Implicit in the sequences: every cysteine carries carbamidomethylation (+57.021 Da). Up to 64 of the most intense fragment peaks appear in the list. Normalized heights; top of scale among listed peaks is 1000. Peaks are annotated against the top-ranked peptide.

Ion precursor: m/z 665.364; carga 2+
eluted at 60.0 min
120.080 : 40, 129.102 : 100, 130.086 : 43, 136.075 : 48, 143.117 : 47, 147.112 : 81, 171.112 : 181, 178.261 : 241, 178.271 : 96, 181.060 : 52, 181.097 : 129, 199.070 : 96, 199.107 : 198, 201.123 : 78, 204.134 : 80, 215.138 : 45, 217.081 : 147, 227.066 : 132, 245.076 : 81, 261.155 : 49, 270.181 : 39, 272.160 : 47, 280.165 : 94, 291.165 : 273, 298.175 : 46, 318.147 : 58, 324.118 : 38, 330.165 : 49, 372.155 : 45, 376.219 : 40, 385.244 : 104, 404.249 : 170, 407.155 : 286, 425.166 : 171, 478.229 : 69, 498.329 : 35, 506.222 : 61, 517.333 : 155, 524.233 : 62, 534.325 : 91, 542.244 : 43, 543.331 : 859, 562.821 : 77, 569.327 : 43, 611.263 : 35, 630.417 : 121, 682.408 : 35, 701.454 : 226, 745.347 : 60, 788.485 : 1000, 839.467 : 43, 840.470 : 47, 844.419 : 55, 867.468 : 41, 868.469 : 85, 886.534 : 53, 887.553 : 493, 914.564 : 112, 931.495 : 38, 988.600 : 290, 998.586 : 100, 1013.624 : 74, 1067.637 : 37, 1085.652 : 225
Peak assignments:
mz,ion
147.112,y1 +K
204.134,y2 +G
291.165,y3 +S
404.249,y4 +I
517.333,y5 +L
630.417,y6 +L
701.454,y7 +A
788.485,y8 +S
887.553,y9 +V
988.600,y10 +T
1085.652,y11 +P
543.331,y11^2
245.076,b2 +ED
542.244,b5 +PTV
129.102,y1-18
130.086,y1-17
1067.637,y11-18
534.325,y11-18^2
227.066,b2-18
324.118,b3-18
425.166,b4-18
524.233,b5-18
611.263,b6-18
217.081,a2
171.112,int(PT-28)
181.097,int(PT-18)
199.107,int(PT)
201.123,int(TV)
272.160,int(SAL)
280.165,int(PTV-18)
298.175,int(PTV)
385.244,int(SALL)
569.327,int(PTVSAL)
Peptide call: EDPTVSALLISGK [firm, 99%]
Formula: C58H100N14O21 | Theoretical neutral mass: 1328.7187 Da | Stretches of unproven order: E1-D2

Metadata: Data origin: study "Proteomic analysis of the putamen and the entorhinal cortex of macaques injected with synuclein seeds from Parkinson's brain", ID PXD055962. Conditions of this sample: organism: Papio (baboon). Protease: trypsin. Instrument: Orbitrap Fusion Lumos (fragmentation by HCD).